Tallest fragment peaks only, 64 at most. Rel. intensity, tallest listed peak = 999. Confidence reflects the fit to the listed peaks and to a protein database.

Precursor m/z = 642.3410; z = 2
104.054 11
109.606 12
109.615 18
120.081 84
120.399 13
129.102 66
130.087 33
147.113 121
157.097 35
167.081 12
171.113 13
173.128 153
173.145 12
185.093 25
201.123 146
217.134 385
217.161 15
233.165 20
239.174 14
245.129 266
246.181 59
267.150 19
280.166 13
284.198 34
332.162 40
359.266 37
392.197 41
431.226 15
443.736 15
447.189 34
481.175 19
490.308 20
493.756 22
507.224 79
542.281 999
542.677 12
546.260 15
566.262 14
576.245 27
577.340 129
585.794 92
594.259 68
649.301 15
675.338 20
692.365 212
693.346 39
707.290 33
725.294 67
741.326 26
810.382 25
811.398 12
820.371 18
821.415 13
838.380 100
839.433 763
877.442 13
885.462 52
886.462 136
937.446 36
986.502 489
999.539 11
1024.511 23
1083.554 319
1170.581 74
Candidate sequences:
1. ISPFFDSMLVK - 99%
Modified residues: none | Formula: C61H94N12O16S | Precursor error: +3.3 ppm | Matched intensity: 86% | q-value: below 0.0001 | Protein match: Pyruvate carboxylase (Celly_0558, F0RAK0) | Residues the ladder does not order: none
Assignments: {"imm M": 104.054, "imm F": 120.081, "y1-H2O": 129.102, "y1-NH3": 130.087, "y1": 147.113, "int. SP-CO": 157.097, "int. SP-H2O": 167.081, "a2": 173.128, "int. SP": 185.093, "b2": 201.123, "int. PF-CO": 217.134, "int. PF": 245.129, "y2": 246.181, "b3-H2O": 280.166, "int. SPF": 332.162, "y3": 359.266, "int. PFF": 392.197, "int. DSML": 447.189, "int. FDSM": 481.175, "y4": 490.308, "y8²⁺": 493.756, "int. PFFD": 507.224, "y9²⁺": 542.281, "y5": 577.340, "y10²⁺": 585.794, "int. PFFDS": 594.259, "y6-NH3": 675.338, "y6": 692.365, "int. PFFDSM": 725.294, "y7": 839.433, "y8": 986.502, "y9": 1083.554, "y10": 1170.581}

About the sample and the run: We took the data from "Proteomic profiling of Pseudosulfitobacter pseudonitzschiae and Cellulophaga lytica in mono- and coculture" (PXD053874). Species listed for the study: Cellulophaga lytica and Pseudosulfitobacter pseudonitzschiae. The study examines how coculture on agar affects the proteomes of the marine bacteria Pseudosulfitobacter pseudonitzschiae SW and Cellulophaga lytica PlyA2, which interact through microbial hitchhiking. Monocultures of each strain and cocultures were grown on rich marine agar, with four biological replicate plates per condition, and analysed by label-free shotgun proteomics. Conditions of this sample: material: cells from agar colonies; medium: RMAR agar (1.2% agar). Digestion: trypsin. Instrument: Orbitrap Exploris 480, HCD.